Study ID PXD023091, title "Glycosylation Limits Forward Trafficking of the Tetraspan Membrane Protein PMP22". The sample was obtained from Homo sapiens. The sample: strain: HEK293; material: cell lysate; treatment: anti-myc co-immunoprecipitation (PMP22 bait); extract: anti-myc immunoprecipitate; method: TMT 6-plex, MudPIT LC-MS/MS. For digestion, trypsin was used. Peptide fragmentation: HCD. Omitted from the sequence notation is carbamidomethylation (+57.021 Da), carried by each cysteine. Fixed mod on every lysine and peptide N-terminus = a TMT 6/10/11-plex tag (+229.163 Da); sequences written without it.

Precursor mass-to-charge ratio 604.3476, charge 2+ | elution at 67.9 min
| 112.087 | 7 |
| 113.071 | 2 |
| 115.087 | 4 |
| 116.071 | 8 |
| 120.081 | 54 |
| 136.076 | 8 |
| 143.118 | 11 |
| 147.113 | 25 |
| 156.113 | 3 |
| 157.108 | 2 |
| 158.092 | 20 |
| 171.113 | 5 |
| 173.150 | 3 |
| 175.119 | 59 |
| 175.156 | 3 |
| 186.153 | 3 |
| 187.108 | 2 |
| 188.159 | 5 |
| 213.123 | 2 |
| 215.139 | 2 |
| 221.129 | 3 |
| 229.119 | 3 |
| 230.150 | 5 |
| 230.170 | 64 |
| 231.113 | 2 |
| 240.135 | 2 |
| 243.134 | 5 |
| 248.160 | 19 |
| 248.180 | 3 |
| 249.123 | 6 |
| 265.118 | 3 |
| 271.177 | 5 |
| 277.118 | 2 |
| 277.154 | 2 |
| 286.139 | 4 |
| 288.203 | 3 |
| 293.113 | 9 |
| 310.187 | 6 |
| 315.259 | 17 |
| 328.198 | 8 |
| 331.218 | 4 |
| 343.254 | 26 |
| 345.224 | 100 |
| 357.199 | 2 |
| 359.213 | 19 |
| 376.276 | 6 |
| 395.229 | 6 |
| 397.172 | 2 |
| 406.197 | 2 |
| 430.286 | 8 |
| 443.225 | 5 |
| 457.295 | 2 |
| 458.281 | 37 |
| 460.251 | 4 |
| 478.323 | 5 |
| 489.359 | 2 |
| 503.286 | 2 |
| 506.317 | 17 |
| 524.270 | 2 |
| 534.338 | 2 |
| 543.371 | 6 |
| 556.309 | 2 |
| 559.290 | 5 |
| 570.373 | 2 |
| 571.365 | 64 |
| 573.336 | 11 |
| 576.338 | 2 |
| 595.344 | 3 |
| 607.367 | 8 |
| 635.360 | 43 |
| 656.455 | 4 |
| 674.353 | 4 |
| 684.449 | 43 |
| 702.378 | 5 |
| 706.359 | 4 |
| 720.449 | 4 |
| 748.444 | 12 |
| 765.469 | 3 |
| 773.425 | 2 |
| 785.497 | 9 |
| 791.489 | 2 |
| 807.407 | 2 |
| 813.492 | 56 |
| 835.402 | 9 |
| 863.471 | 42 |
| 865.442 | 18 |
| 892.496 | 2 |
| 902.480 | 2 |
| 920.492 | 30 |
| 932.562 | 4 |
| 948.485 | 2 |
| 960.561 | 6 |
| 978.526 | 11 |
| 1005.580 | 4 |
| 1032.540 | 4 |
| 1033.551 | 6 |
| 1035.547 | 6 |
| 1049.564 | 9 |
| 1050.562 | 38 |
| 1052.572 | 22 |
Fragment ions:
y1 +R 175.12
y2 +L 288.20
y3 +G 345.22
y4 +D 460.25
y5 +L 573.34
y6 +E 702.38
y7 +Y 865.44
b1 +L 343.25
b2 +Y 506.32
b3 +E 635.36
b4 +L 748.44
b5 +D 863.47
b6 +G 920.49
y1-H2O 157.11
y1-NH3 158.09
y2-NH3 271.18
y3-NH3 328.20
y4-NH3 443.23
y5-NH3 556.31
b6-H2O 902.48
a1 315.26
a2 478.32
a3 607.37
a4 720.45
a6 892.50
prec-H2O^2 595.34
internal-LDG 286.14
internal-YEL 406.20
immonium R-NH3 112.09
immonium Y 136.08
cleaved tag 230.17
Hits:
1. LYELDGLR (very high, 99%)
Matched intensity: 46%
Cleavages seen: 7 of 7
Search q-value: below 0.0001
Species: Homo sapiens
Observed mass: 1206.681 Da
Order not fixed by the main ion series: none